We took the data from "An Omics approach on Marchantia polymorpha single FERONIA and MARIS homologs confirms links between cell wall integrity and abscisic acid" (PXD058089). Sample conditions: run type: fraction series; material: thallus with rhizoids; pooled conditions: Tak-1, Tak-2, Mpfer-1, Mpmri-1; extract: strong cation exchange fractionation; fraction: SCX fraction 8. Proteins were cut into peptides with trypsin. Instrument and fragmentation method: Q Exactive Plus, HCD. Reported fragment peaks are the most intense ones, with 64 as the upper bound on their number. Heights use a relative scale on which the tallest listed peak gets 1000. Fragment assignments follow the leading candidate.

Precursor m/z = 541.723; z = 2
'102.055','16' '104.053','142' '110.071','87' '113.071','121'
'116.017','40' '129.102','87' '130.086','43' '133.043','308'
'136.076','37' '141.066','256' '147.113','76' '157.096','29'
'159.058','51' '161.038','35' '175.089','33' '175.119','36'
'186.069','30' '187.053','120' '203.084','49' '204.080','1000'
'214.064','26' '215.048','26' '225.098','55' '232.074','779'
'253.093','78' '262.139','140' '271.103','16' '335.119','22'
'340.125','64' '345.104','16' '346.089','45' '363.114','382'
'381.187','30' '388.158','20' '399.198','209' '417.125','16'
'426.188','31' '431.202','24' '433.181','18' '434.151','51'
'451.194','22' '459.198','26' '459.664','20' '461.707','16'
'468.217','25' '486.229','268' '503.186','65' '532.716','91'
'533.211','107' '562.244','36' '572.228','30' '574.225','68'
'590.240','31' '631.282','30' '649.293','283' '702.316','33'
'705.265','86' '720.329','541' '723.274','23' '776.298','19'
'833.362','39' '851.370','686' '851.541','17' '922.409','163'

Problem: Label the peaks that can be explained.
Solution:
147.113,y1 +K
262.139,y2 +D
399.198,y3 +H
486.229,y4 +S
649.293,y5 +Y
720.329,y6 +A
851.370,y7 +M
426.188,y7 2+
922.409,y8 +A
461.707,y8 2+
232.074,b2 +C(cam)A
363.114,b3 +M
434.151,b4 +A
129.102,y1-H2O
130.086,y1-NH3
381.187,y3-H2O
468.217,y4-H2O
631.282,y5-H2O
702.316,y6-H2O
833.362,y7-H2O
214.064,b2-H2O
345.104,b3-H2O
459.664,b8-H2O 2+
133.043,a1
204.080,a2
335.119,a3
532.716,prec-H2O 2+
533.211,prec-NH3 2+
175.089,int AM-CO
203.084,int AM
225.098,int SH
253.093,int HD
340.125,int SHD
388.158,int YSH
459.198,int AYSH
503.186,int YSHD
104.053,Imm-M
110.071,Imm-H
136.076,Imm-Y

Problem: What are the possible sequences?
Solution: {"C(cam)AMAYSHDK": "very strong"}

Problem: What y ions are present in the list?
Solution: y1, y2, y3, y4, y5, y6, y7 and y8.

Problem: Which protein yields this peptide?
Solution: DUF3700 domain-containing protein (AXG93_1593s1030, A0A176WNU6), residues 52 to 60.